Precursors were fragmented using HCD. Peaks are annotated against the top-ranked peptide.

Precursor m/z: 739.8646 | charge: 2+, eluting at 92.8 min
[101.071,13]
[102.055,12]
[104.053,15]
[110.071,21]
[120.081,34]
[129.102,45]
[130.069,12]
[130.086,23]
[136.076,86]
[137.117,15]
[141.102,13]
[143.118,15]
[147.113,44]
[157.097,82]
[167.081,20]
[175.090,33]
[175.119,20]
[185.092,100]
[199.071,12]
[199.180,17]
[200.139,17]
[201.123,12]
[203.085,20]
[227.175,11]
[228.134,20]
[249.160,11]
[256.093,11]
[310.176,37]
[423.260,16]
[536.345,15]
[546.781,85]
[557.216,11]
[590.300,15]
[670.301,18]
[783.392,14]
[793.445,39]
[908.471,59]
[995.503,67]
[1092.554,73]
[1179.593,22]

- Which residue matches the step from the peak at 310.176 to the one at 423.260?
  Observed difference: 113.084. Matching residue: leucine or isoleucine (L/I). Residue mass: 113.084.

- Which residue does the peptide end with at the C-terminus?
  Lysine [K].

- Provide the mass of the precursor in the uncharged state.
  Taking the proton mass 1.00728 off the m/z and then multiplying by 2 gives 1477.715 Da.

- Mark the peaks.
  147.113 → y1 +K
310.176 → y2 +Y
423.260 → y3 +L
536.345 → y4 +L
793.445 → y7 +GAE
908.471 → y8 +N[Deamidated]
995.503 → y9 +S
1092.554 → y10 +P
546.781 → y10++
1179.593 → y11 +S
590.300 → y11++
203.085 → b2 +MA
129.102 → y1-H2O
130.086 → y1-NH3
175.090 → a2
157.097 → internal PS-CO
167.081 → internal PS-H2O
185.092 → internal PS
199.180 → internal LL-CO
227.175 → internal LL
557.216 → internal PSN[Deamidated]GAE
102.055 → E immonium
104.053 → M immonium
136.076 → Y immonium

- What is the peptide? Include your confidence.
  MAPSPSN[Deamidated]GAELLYK (confidence 99%)

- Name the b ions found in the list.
  b2.

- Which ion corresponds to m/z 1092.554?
  At m/z 1092.554: y10, corresponding to the last 10 residues (PSNGAELLYK), charge 1+.